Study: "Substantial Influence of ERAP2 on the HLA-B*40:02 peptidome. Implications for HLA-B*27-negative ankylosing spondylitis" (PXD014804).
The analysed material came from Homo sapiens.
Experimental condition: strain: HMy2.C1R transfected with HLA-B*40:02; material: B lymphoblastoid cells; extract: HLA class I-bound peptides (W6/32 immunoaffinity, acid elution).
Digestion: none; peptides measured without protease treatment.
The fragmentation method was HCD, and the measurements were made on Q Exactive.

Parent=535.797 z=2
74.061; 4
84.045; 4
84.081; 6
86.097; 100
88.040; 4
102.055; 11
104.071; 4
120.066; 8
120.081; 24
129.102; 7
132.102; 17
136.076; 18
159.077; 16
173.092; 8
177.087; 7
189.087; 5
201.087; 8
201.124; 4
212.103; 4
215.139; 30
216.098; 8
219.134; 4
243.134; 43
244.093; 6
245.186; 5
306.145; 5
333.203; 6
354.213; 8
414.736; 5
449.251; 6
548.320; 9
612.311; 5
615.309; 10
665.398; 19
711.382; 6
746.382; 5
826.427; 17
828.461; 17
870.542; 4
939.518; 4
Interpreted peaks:
mz,ion
74.061,imm T
84.045,imm E-H2O
86.097,imm L/I
102.055,imm E
136.076,imm Y
215.139,a2
243.134,b2
333.203,y6²⁺
354.213,y3
414.736,y7²⁺
449.251,PTLH internal
548.320,PTLHV internal
665.398,y6
828.461,y7
Candidate peptides:
* IEYPTLHVV 90%
PTMs: none; Formula: C51H79N11O14; Calculated mass: 1069.5808 Da; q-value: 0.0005; Source protein: Box C/D snoRNA protein 1 (ZNHIT6, Q9NWK9); Protein positions: 436-444; Species: Homo sapiens; Neutral mass: 1069.579 Da; Stretches of unproven order: I1-E2, P4-L6, H7-V9